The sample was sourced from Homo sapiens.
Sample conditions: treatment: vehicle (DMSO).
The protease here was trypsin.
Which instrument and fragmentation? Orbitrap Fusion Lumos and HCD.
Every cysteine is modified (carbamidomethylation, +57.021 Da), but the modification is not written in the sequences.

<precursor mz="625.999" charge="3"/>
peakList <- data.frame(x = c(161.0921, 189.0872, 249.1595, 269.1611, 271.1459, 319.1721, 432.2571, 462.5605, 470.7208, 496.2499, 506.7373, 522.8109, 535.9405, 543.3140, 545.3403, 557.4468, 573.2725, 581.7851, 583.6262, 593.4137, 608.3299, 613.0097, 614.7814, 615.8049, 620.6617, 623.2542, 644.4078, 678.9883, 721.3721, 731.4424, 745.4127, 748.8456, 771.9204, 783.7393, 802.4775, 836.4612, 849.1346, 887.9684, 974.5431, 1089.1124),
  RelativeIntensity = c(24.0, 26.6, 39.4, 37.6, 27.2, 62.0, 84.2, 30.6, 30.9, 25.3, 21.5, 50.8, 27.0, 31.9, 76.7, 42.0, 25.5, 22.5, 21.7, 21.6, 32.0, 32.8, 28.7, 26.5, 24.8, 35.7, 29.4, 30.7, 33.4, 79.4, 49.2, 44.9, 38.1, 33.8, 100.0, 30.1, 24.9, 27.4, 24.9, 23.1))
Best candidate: TSQETADVK(gg)ASVLLGSR
ID confidence: 99%
Modified residues: a diglycine remnant of ubiquitin on K9; Elemental formula: C77H134N24O30; Calculated monoisotopic mass: 1874.9698 Da; Intensity explained: 40%; Backbone bonds with an ion: 9 of 16; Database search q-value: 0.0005; Protein's organism: Homo sapiens; Observed mass: 1874.975 Da
Matched peaks: 802.4775: y8; 432.2571: y4; 731.4424: y7; 545.3403: y5; 319.1721: y3; 522.8109: y9++; 644.4078: y6; 887.9684: y16++; 189.0872: b2; 573.2725: b10++; 161.0921: a2